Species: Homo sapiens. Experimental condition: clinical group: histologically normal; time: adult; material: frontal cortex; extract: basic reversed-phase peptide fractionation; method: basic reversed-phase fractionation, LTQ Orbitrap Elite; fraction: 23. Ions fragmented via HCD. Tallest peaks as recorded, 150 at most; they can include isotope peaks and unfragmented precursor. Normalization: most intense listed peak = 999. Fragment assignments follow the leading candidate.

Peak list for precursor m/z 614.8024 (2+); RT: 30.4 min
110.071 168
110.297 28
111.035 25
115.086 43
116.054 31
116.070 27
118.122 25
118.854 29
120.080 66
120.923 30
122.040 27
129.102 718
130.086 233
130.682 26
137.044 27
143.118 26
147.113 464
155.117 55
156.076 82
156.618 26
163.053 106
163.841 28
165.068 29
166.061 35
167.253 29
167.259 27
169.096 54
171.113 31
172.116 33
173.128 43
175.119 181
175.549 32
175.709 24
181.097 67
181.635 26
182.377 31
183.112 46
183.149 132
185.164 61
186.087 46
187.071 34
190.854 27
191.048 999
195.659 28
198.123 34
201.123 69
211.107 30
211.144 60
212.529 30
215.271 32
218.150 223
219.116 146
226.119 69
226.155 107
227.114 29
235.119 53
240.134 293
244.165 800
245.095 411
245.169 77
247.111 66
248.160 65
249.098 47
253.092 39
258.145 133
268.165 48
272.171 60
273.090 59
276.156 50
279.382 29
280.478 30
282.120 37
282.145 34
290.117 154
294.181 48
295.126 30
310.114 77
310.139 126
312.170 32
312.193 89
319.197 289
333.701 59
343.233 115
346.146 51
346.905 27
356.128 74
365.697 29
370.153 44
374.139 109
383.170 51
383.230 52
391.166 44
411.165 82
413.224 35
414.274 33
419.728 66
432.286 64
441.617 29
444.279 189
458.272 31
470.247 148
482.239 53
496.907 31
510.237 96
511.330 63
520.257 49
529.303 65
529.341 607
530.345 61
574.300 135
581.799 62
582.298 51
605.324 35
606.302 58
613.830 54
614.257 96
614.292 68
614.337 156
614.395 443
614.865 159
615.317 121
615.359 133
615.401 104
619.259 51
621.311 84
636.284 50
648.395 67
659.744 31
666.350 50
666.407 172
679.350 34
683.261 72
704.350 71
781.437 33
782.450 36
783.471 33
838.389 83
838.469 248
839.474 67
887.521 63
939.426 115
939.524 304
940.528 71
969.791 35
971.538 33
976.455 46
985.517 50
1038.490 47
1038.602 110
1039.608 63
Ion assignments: H immonium 110.071; y1-H2O 129.102; y1-NH3 130.086; y1 147.113; a1 163.053; b1 191.048; y2-NH3 201.123; y2 218.150; b2-CH4SO 226.119; internal VTG-H2O 240.134; internal VTG 258.145; b2 290.117; internal PIT-H2O 294.181; internal GDH 310.114; internal PIT 312.193; y3 319.197; y6++ 333.701; internal PITA 383.230; b3 391.166; internal TGDH 411.165; y4-H2O 414.274; y8++ 419.728; y4 432.286; y9++ 470.247
Potential peptides: {"[Carbamyl]-M[Oxidation]VTGDHPITAK": 0.99}
Mods: carbamylation on the N-terminus and oxidation on M1
Elemental formula: C51H85N15O18S
Intensity explained: 32%
Backbone bonds with an ion: 8 of 10
Precursor neutral mass: 1227.590 Da